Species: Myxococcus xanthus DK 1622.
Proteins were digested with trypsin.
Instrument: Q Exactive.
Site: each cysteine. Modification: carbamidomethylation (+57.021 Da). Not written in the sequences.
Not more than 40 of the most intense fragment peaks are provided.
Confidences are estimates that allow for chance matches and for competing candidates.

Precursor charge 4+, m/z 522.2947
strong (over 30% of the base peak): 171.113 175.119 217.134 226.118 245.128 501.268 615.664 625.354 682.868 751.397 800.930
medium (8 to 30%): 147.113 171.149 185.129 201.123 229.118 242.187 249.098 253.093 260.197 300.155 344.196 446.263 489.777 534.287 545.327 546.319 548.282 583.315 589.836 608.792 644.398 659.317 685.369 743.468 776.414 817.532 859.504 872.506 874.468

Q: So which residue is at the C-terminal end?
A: Arginine (R).

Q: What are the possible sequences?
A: LKPFVHDASLYLSGQVRR - 0.99

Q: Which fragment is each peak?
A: {"y1": 175.119, "y8(2+)": 489.777, "y9(2+)": 546.319, "y10(2+)": 589.836, "y11(2+)": 625.354, "y12(2+)": 682.868, "y13(2+)": 751.397, "y13(3+)": 501.268, "y14(2+)": 800.930, "y14(3+)": 534.287, "y15(2+)": 874.468, "y15(3+)": 583.315, "y16(3+)": 615.664, "b2": 242.187, "y6-NH3": 685.369, "internal SL": 201.123, "internal PF-CO": 217.134, "internal PF": 245.128, "internal HD": 253.093, "internal PFV": 344.196}

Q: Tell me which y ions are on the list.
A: y1, y8, y9, y10, y11, y12, y13, y14, y15 and y16.